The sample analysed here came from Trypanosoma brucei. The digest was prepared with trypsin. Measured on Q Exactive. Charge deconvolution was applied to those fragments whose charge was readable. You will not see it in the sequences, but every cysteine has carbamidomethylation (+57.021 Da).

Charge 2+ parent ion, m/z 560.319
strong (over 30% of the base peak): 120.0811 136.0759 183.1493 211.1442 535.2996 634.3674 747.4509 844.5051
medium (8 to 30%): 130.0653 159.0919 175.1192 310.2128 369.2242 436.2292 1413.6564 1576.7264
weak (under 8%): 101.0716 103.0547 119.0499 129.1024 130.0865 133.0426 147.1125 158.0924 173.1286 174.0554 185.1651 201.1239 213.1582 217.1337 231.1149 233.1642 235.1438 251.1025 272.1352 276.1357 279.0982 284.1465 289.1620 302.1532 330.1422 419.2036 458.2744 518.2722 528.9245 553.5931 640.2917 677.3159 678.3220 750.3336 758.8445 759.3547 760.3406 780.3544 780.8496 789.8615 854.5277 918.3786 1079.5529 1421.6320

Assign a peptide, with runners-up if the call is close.
AGFPLVVFNR (firm, 99%)

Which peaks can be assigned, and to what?
101.0716: a2, 120.0811: Imm-F, 158.0924: y1-NH3, 175.1192: y1, 183.1493: internal PL-CO, 185.1651: internal LV-CO, 211.1442: internal PL, 213.1582: internal LV, 272.1352: y2-NH3, 276.1357: b3, 289.1620: y2, 310.2128: internal PLV, 419.2036: y3-NH3, 436.2292: y3, 518.2722: y4-NH3, 535.2996: y4, 634.3674: y5, 747.4509: y6, 844.5051: y7

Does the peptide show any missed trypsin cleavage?
No site was missed.

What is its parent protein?
2-hydroxy-3-oxopropionate reductase, putative (Tb06.28P18.310, Q585Q3), residues 24 to 33.